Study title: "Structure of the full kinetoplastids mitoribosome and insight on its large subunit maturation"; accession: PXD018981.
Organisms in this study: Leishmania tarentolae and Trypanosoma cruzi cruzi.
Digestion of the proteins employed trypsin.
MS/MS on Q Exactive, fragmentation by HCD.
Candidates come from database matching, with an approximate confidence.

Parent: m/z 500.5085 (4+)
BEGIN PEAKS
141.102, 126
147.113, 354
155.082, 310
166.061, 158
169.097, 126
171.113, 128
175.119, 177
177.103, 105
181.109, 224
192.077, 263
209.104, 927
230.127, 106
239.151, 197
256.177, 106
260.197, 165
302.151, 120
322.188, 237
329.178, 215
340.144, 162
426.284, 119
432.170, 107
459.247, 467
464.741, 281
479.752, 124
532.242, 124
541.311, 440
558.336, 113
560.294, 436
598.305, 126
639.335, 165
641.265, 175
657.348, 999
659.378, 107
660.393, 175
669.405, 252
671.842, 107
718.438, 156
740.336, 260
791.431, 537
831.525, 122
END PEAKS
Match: VRVADKQDEPGFPTHFR
Confidence: firm
Modifications: none; Chemical formula: C89H135N27O26; Monoisotopic mass: 1998.0072 Da; Bond coverage: 11 of 16; Precursor neutral mass: 1998.005 Da; Stretches of unproven order: V1-R2, V3-A4, Q7-E9, P10-G11
Peak identities: y5 657.348 | y3 459.247 | b5 541.311 | y4 560.294 | internal-PG 155.082 | b6 669.405 | y2 322.188 | y5++ 329.178 | b2-NH3 239.151 | y1 175.119 | y5-H2O 639.335 | internal-VA 171.113 | b11++ 598.305 | y8++ 479.752 | internal-PGF 302.151 | b4 426.284 | b12++ 671.842 | y3++ 230.127 | b2 256.177